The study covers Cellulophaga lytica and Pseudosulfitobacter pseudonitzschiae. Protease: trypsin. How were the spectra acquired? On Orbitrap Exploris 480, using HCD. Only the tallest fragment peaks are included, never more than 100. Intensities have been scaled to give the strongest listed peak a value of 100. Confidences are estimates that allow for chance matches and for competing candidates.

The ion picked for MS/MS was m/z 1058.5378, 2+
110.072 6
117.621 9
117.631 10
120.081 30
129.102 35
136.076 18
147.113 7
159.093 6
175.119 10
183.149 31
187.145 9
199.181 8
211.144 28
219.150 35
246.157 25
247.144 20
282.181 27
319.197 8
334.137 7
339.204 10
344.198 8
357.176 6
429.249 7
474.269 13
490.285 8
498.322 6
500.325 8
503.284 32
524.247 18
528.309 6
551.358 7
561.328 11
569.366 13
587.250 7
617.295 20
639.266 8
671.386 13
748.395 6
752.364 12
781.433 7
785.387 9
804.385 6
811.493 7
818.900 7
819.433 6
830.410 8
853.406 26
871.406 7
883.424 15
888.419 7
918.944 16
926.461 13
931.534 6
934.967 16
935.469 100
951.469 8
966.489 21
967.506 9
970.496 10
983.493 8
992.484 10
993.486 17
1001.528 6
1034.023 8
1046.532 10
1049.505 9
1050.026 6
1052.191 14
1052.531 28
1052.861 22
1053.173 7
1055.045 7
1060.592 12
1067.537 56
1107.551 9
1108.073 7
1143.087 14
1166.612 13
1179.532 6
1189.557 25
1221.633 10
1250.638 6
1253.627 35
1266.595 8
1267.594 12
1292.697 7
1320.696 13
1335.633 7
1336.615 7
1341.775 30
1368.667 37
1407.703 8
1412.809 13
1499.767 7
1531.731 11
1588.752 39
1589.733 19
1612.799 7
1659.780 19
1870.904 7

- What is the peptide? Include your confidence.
  FVPLAGYDSVTLTLDYDAR 99%

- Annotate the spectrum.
  120.081 -> F immonium | 136.076 -> Y immonium | 175.119 -> y1 | 183.149 -> PL-28 internal | 211.144 -> PL internal | 219.150 -> a2 | 246.157 -> y2 | 247.144 -> b2 | 282.181 -> PLA internal | 339.204 -> PLAG internal | 344.198 -> b3 | 524.247 -> y4 | 617.295 -> PLAGYD internal | 639.266 -> y5 | 748.395 -> b7 | 752.364 -> y6 | 853.406 -> y7 | 926.461 -> y17-18^2 | 935.469 -> y17^2 | 966.489 -> y8 | 1050.026 -> precursor-17^2 | 1067.537 -> y9 | 1166.612 -> y10 | 1253.627 -> y11 | 1368.667 -> y12 | 1531.731 -> y13 | 1588.752 -> y14 | 1659.780 -> y15 | 1870.904 -> b17
Likely interfering peptide: VFADNGANVAFTYSSSEAPALELEKELTAK (3+), giving 147.113 -> y1 | 319.197 -> y3 | 561.328 -> y5 | 888.419 -> b9 | 1060.592 -> y9 | 1412.809 -> y13